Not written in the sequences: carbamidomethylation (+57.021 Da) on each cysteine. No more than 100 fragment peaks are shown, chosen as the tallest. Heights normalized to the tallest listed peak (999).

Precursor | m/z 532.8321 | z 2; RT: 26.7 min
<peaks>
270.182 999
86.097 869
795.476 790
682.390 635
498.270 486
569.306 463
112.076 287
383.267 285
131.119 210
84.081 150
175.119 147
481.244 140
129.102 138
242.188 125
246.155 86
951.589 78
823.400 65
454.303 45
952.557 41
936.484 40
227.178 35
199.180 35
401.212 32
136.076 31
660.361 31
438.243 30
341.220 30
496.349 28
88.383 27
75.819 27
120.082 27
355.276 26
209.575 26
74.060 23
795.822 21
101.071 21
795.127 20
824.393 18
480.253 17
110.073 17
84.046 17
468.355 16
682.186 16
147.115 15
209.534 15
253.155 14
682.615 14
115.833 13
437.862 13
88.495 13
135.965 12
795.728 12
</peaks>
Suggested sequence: IK[Formyl]IIAPPER
Conf.: 65%
Alternative assignments: [Formyl]-IKIIAPPER 25%
The doubt is over which residue is modified.
Fragment annotation for the first candidate: 270.182 -> b2, 86.097 -> L/I immonium, 795.476 -> y7, 682.390 -> y6, 498.270 -> y4, 569.306 -> y5, 383.267 -> b3, 175.119 -> y1, 481.244 -> y4-NH3, 242.188 -> a2, 454.303 -> int(K[Formyl]IIA), 227.178 -> int(II), 199.180 -> int(II-CO), 401.212 -> y3, 496.349 -> b4, 480.253 -> y4-H2O, 84.046 -> E-H2O immonium, 468.355 -> a4, 253.155 -> b2-NH3

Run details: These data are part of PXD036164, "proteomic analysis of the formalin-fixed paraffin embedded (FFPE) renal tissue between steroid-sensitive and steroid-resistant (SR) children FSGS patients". Sample origin: Homo sapiens. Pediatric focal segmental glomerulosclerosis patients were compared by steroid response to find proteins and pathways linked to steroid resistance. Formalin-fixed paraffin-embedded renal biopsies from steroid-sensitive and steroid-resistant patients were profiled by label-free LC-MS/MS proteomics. Digestion enzyme: trypsin. How were the spectra acquired? On Q Exactive HF, using HCD.